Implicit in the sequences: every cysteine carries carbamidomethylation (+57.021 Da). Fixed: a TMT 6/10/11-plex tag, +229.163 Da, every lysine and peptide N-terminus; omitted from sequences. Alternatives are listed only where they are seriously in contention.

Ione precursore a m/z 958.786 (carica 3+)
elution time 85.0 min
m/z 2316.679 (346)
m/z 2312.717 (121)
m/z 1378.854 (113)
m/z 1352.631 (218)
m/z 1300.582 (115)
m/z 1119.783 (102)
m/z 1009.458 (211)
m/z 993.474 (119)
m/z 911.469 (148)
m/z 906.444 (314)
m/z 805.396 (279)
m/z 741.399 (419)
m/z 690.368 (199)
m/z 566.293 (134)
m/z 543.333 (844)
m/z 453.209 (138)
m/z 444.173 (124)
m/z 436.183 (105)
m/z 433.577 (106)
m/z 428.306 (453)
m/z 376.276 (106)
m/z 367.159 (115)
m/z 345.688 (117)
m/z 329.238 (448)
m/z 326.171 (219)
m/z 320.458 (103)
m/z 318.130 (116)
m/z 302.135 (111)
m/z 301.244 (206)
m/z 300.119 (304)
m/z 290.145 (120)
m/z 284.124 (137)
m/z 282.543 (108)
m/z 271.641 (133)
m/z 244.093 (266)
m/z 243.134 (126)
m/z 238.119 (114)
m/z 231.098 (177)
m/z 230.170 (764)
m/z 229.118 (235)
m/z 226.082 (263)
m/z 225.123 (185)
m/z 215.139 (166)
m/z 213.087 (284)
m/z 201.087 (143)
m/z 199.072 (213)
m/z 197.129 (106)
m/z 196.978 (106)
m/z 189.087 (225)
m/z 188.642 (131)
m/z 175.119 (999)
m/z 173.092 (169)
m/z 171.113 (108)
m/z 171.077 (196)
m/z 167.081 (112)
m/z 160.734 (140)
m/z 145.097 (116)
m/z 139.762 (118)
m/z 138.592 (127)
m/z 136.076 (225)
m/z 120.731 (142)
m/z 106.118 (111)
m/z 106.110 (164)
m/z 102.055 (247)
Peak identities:
y1 +R: 175.119
y2 +D: 290.145
y3 +Y: 453.209
y4 +L: 566.293
y8: 1009.458
y11 +LTE: 1352.631
b1 +V: 329.238
b2 +V: 428.306
b3 +D: 543.333
b4 +M(+15.99): 690.368
b5 +D: 805.396
b6 +T: 906.444
b7 +S: 993.474
y3-NH3: 436.183
b5-CH4SO: 741.399
a1: 301.244
internal-ETA-H2O: 284.124
internal-TSE-H2O: 300.119
internal-ETA: 302.135
internal-TSE: 318.130
internal-EAEN: 444.173
immonium E: 102.055
immonium Y: 136.076
whole tag: 230.170
Top hit: VVDM(+15.99)DTSETAVELTEAENELYDR
Confidence: 99%
Modifications: oxidation on M4
Theoretical neutral mass: 2873.3327 Da
Share of listed intensity explained: 54%
Backbone bonds with an ion: 13 of 22
Precursor neutral mass: 2873.336 Da
Order not shown by the fragments: E8-E12, L13-E15, A16-E19

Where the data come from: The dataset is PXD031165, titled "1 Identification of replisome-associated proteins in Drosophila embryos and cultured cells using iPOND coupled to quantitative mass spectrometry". The sample comes from Drosophila melanogaster. Recorded for this sample: material: whole embryos; time: 3-5 h after egg laying (post-MZT); extract: iPOND streptavidin pull-down of EdU-labelled nascent chromatin; multiplexed conditions: EdU pulse and thymidine chase replicates. The enzyme used for digestion was trypsin. Fragmentation used: HCD.